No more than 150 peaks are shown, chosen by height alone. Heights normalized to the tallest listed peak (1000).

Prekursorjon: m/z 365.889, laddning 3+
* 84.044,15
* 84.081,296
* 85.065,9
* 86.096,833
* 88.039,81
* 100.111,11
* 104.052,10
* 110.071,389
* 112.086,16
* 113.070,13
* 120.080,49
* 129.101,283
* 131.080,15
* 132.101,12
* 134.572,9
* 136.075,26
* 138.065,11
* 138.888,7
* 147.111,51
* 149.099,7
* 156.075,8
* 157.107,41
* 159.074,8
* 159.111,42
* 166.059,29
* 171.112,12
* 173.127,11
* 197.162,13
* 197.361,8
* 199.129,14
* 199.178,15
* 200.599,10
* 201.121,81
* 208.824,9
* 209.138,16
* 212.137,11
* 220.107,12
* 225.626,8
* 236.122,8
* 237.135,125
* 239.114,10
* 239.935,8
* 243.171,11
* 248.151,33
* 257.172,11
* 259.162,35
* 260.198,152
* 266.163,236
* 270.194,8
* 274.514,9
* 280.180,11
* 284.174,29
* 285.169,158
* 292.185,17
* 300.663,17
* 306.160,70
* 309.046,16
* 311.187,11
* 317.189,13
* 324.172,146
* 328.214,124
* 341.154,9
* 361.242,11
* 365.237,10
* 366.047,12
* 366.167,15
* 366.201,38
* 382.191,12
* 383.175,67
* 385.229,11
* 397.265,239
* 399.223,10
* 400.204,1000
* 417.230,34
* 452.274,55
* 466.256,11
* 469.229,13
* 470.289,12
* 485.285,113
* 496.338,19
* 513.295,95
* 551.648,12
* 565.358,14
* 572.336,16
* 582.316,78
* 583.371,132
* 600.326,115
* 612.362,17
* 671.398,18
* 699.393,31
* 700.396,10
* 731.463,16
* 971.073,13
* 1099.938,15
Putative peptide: RQDISVHKL 99%
Chemical formula: C47H82N16O14
Calculated mass: 1094.6196 Da
Matched intensity: 76%
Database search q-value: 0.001
Protein: U3 small nucleolar ribonucleoprotein protein MPP10 (MPHOSPH10, O00566)
Location: 671-679
Precursor neutral mass: 1094.645 Da
Order not shown by the fragments: none
Assigned peaks:
- Imm-Q-NH3, 84.044
- Imm-K-NH3, 84.081
- Imm-L/I, 86.096
- Imm-D, 88.039
- Imm-H, 110.071
- Imm-R-NH3, 112.086
- y1, 132.101
- b2-NH3++, 134.572
- y3++, 199.129
- b3++, 200.599
- int. VH, 237.135
- y2-NH3, 243.171
- b4-H2O++, 248.151
- a2, 257.172
- y2, 260.198
- int. HK, 266.163
- b2, 285.169
- y5++, 292.185
- b5++, 300.663
- int. SVH-H2O, 306.160
- int. SVH, 324.172
- int. VHK, 365.237
- b3-H2O, 382.191
- b3-NH3, 383.175
- y3, 397.265
- b3, 400.204
- int. SVHK, 452.274
- y8++, 470.289
- y4, 496.338
- b4, 513.295
- y5-H2O, 565.358
- b5-H2O, 582.316
- y5, 583.371
- b5, 600.326
- a6, 671.398
- b6, 699.393
- b6 isotope, 700.396

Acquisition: organism=Homo sapiens. Measurement was carried out with no protease digestion. Recorded on Q Exactive HF.